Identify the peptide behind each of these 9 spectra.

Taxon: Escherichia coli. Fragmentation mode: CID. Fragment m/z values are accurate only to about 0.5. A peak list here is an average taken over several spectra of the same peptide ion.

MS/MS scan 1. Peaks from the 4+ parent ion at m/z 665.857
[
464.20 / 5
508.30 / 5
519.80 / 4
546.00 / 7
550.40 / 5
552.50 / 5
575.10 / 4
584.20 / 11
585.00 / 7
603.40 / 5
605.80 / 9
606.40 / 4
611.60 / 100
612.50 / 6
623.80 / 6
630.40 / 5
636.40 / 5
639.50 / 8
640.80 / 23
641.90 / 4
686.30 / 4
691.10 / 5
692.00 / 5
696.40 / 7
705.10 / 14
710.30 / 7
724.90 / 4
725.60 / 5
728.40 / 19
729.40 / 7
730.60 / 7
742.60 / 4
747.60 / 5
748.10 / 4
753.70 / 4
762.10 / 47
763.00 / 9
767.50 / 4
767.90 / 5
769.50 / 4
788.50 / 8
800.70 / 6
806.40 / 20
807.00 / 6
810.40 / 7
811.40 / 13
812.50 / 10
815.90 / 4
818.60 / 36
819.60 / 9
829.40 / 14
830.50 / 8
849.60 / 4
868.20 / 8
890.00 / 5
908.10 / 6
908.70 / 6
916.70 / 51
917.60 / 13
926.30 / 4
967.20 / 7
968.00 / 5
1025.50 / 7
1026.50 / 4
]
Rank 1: LIDETGVTPVINQIELHPLM[+15.9949]QQR - 99%
Cleavages seen: 8 of 22 | Protein: Methylglyoxal reductase DkgA (dkgA, Q46857)
Peak assignments: y9++ (584.20) | y15+++ (611.60) | y10++ (640.80) | y11++ (705.10) | b7 (728.40) | b7 isotope (729.40) | y12++ (762.10) | y6 (788.50) | b8-H2O (811.40) | y13++ (818.60) | b8 (829.40) | b8 isotope (830.50) | y15++ (916.70) | b10 (1025.50) | b10 isotope (1026.50)

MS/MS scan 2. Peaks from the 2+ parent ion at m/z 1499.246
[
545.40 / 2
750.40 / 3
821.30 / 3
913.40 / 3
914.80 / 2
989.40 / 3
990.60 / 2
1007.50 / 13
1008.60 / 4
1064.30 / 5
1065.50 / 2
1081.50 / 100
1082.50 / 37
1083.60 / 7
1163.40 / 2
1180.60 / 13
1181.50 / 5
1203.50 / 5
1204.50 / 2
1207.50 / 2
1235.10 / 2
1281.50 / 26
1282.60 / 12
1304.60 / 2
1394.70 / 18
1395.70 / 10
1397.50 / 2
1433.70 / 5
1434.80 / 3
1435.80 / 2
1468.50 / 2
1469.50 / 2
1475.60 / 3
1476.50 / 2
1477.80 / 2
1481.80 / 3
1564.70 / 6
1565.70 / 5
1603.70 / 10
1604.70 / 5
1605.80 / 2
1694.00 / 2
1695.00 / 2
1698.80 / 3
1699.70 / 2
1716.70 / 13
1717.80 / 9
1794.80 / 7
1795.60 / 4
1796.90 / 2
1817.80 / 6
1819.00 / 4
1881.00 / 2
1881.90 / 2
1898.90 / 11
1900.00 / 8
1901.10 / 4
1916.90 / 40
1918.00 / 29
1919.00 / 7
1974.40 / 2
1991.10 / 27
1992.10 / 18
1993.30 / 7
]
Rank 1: KTAEDYLGEPVTEAVITVPAYFNDAQR - 99%
Cleavages seen: 12 of 26 | Protein: Chaperone protein DnaK (dnaK, P0A6Y8)
Peak assignments: b5 (545.40) | y6 (750.40) | b7 (821.30) | y7 (913.40) | b9-H2O (989.40) | b9-H2O isotope (990.60) | b9 (1007.50) | b9 isotope (1008.60) | y9-NH3 (1064.30) | y9-NH3 isotope (1065.50) | y9 (1081.50) | y9 isotope (1082.50) | y10 (1180.60) | y10 isotope (1181.50) | b11 (1203.50) | b11 isotope (1204.50) | y11 (1281.50) | y11 isotope (1282.60) | b12 (1304.60) | y12 (1394.70) | y12 isotope (1395.70) | b13 (1433.70) | b13 isotope (1434.80) | y13-H2O (1475.60) | y13-H2O isotope (1476.50) | y14 (1564.70) | y14 isotope (1565.70) | b15 (1603.70) | b15 isotope (1604.70) | b16-H2O (1698.80) | b16 (1716.70) | b16 isotope (1717.80) | y16 (1794.80) | b17 (1817.80) | b17 isotope (1819.00) | b18-H2O (1898.90) | b18 (1916.90) | b18 isotope (1918.00) | y18 (1991.10) | y18 isotope (1992.10)

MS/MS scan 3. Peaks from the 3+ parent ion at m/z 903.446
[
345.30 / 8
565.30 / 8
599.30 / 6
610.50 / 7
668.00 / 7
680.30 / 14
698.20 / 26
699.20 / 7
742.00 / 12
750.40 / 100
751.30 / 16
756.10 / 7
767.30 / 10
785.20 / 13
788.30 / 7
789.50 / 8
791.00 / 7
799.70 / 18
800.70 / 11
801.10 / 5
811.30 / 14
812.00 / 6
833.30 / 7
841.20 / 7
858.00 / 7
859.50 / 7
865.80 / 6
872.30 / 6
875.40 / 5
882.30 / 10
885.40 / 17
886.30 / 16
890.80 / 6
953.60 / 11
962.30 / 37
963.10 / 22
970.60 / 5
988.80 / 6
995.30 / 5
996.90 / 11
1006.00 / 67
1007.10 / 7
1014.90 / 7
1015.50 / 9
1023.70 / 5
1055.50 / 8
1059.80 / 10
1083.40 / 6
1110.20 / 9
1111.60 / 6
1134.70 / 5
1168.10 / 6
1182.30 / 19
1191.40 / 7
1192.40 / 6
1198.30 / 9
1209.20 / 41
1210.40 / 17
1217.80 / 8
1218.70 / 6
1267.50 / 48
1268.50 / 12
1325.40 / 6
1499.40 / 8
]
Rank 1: ILASDVVSPLDVPGFDNSAMDGYAVR - 99%
Cleavages seen: 14 of 25 | Protein: Molybdopterin molybdenumtransferase (moeA, P12281)
Peak assignments: y5 (565.30) | b6 (599.30) | y6 or b7-H2O (680.30) | b7 (698.20) | b7 isotope (699.20) | y14++ (750.40) | b8-H2O (767.30) | b8 (785.20) | y15++ (799.70) | y7 (811.30) | y8 or b9 (882.30) | y18++ (962.30) | b10 (995.30) | y19-H2O++ (996.90) | y19++ (1006.00) | b20++ (1015.50) | y20++ (1055.50) | y10 (1083.40) | b11 (1110.20) | b23++ (1182.30) | b12-H2O (1191.40) | b12-H2O isotope (1192.40) | y11 (1198.30) | b24-H2O++ or b12 (1209.20) | b24++ (1217.80) | b25++ (1267.50) | y14 (1499.40)

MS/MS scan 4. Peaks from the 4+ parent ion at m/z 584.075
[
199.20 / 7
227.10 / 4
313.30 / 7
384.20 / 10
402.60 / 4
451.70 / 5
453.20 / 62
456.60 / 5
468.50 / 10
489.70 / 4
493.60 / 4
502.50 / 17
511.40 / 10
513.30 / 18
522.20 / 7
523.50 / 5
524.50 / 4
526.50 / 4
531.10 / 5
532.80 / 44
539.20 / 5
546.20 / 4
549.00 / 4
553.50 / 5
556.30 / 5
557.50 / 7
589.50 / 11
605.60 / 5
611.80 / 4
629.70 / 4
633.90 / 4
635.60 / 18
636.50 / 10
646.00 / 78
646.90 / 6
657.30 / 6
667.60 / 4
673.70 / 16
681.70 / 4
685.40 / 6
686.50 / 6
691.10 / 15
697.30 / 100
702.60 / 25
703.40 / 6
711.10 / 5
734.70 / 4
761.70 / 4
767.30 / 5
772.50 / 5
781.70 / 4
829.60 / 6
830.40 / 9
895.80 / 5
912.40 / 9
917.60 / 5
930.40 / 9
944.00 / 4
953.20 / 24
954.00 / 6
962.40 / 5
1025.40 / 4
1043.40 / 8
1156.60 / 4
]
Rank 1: LIAIDMDGTLLLPDHTISPAVK - 90%
Cleavages seen: 9 of 21 | Protein: Sugar phosphatase YidA (yidA, P0A8Y5)
Peak assignments: a2 (199.20) | b2 (227.10) | y14+++ (502.50) | b5 (526.50) | y10++ (532.80) | y11++ (589.50) | b12++ (635.60) | y12++ (646.00) | b6 (657.30) | y19-H2O+++ or y19-NH3+++ (673.70) | y20-H2O+++ or y7-H2O (697.30) | y13++ (702.60) | y15++ (781.70) | b8 (829.60) | y16-H2O++ or y16-NH3++ (830.40) | b9-H2O (912.40) | b9 (930.40) | y18-H2O++ (953.20) | b10 (1043.40) | b11 (1156.60)

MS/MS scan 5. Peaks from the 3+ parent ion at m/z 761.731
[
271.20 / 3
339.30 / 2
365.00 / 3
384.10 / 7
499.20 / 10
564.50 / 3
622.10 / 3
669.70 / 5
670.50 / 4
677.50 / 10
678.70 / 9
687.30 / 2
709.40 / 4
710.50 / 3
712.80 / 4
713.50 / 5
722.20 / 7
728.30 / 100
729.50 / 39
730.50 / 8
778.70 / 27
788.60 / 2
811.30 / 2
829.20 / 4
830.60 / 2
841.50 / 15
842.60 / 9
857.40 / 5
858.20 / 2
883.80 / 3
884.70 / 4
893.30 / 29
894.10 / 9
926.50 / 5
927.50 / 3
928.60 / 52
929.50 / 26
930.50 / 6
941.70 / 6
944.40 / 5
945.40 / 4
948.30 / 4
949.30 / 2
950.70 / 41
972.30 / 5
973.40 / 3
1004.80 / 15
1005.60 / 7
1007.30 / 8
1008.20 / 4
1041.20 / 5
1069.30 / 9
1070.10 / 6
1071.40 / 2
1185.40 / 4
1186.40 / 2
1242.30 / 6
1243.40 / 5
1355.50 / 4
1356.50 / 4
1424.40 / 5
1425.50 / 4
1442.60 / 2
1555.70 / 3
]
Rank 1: GNVIDPLDM[+15.9949]VDGISLPELLEK - 99%
Cleavages seen: 11 of 20 | Protein: Valine--tRNA ligase (valS, P07118)
Peak assignments: b3 (271.20) | b4 (384.10) | b5 (499.20) | b7 (709.40) | b14-H2O++ (712.80) | y6 (728.30) | b15++ or y14-H2O++ (778.70) | y7 (841.50) | y7 isotope (842.60) | y16++ (893.30) | y8 (928.60) | y8 isotope (929.50) | y17++ (950.70) | b19++ (1004.80) | b20++ (1069.30) | b11 (1185.40) | b11 isotope (1186.40) | b12 (1242.30) | b12 isotope (1243.40) | b13 (1355.50) | b13 isotope (1356.50) | b14 (1442.60) | b15 (1555.70)

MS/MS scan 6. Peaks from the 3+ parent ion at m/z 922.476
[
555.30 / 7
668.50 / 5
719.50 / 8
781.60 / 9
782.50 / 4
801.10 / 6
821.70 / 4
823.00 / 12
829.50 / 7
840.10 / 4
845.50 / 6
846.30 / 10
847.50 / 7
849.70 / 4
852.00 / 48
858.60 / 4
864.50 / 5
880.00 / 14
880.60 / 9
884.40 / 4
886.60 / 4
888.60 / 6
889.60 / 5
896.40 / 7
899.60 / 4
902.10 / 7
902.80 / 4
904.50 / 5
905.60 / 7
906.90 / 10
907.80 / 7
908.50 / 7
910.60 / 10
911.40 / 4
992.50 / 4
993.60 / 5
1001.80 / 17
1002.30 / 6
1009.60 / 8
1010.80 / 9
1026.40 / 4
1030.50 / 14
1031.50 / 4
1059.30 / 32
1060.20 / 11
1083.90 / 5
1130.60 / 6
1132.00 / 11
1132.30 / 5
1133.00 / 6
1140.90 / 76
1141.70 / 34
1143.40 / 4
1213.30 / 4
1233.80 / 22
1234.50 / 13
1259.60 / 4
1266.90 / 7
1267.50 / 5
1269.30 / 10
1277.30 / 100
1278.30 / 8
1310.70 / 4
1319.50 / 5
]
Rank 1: LVSWYDNETGYSNKVLDLIAHISK - 99%
Cleavages seen: 12 of 23 | Protein: Glyceraldehyde-3-phosphate dehydrogenase A (gapA, P0A9B2)
Peak assignments: y5 (555.30) | y6 (668.50) | y13++ (719.50) | y7 (781.60) | y7 isotope (782.50) | y21+++ (823.00) | y22+++ (852.00) | y16++ (880.00) | y8 (896.40) | y18++ (1001.80) | y9 (1009.60) | y19++ (1059.30) | y20++ (1140.90) | y21++ (1233.80) | y22++ (1277.30)

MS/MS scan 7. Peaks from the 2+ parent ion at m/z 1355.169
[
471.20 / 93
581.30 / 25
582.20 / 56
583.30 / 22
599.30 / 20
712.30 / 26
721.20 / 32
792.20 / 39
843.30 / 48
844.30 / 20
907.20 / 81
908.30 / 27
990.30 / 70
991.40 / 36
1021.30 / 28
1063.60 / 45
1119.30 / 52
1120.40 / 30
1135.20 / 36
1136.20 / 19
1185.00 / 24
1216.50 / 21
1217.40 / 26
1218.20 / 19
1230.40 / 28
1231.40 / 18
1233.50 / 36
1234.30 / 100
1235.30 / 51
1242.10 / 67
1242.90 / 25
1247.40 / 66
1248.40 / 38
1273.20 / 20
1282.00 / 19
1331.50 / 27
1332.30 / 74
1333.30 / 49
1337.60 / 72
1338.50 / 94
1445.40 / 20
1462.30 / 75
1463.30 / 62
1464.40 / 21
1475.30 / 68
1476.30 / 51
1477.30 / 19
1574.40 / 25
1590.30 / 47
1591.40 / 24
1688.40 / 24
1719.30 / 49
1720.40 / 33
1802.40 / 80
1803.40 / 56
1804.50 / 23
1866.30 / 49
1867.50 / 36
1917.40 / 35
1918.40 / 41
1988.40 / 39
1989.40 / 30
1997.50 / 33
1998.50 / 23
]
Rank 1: IINGGEHADNNVDIQEFMIQPVGAK - 99%
Cleavages seen: 17 of 24 | Protein: Enolase (eno, P0A6P9)
Peak assignments: y5 (471.20) | y6-H2O (581.30) | y6 (599.30) | y7 (712.30) | b7 (721.20) | b8 (792.20) | y8 (843.30) | y8 isotope (844.30) | b9 (907.20) | b9 isotope (908.30) | y9 (990.30) | y9 isotope (991.40) | b10 (1021.30) | y19++ (1063.60) | y10 (1119.30) | y10 isotope (1120.40) | b11 (1135.20) | b11 isotope (1136.20) | y22++ (1185.00) | b12-H2O (1216.50) | b12-NH3 (1217.40) | y11-NH3 (1230.40) | y11-NH3 isotope (1231.40) | b12 (1234.30) | b12 isotope (1235.30) | y23++ (1242.10) | y11 (1247.40) | y11 isotope (1248.40) | b24++ (1282.00) | b13-H2O (1331.50) | b14-NH3 (1445.40) | b14 (1462.30) | b14 isotope (1463.30) | y13 (1475.30) | y13 isotope (1476.30) | y14 (1574.40) | y15 (1688.40) | b18 (1997.50) | b18 isotope (1998.50)

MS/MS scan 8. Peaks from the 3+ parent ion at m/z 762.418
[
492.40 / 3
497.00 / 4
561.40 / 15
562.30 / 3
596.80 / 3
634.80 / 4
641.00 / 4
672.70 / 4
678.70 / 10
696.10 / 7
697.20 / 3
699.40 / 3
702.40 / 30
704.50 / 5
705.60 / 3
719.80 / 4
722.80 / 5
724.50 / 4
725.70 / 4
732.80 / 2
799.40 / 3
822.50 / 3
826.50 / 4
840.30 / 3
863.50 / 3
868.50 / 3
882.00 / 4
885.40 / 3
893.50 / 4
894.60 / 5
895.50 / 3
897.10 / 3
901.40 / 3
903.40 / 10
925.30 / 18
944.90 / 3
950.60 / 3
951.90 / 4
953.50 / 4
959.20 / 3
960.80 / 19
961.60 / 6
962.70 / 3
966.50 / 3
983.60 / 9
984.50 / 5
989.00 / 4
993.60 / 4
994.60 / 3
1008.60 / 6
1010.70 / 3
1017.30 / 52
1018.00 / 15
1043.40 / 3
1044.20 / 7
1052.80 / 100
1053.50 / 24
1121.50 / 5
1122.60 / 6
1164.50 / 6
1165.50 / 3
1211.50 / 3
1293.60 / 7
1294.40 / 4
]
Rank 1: GVLKPGVELVEPTSGNTGIALAY - 99%
Cleavages seen: 9 of 22 | Protein: Cysteine synthase A (cysK, P0ABK5)
Peak assignments: b11++ (561.40) | y8 (822.50) | b9 (893.50) | b19++ (925.30) | b20++ (960.80) | y10 (966.50) | b21++ (1017.30) | b22++ (1052.80) | b11 (1121.50) | y12 (1164.50) | y12 isotope (1165.50) | y13 (1293.60) | y13 isotope (1294.40)

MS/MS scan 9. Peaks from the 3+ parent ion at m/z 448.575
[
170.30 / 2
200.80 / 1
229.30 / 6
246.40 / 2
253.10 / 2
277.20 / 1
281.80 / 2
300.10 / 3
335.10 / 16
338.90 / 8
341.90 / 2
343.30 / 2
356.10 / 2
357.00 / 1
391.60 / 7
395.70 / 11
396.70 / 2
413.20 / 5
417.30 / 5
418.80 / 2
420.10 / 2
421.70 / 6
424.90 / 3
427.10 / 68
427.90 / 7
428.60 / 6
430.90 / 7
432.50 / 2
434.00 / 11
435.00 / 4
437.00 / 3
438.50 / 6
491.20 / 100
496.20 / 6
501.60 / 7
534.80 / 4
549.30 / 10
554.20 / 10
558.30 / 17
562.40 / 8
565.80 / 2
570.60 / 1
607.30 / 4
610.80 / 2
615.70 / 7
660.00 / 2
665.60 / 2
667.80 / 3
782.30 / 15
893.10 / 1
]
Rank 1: IDILVNNAGVC[+57.0215]R - 99%
Cleavages seen: 8 of 11 | Protein: Oxidoreductase UcpA (ucpA, P37440)
Peak assignments: y2 (335.10) | y6++ (338.90) | y7++ (395.70) | b8++ (427.10) | y3 (434.00) | y3 isotope (435.00) | y4 (491.20) | y10-H2O++ (549.30) | b5 (554.20) | y10++ (558.30) | y5 (562.40) | y11++ (615.70) | b7 (782.30)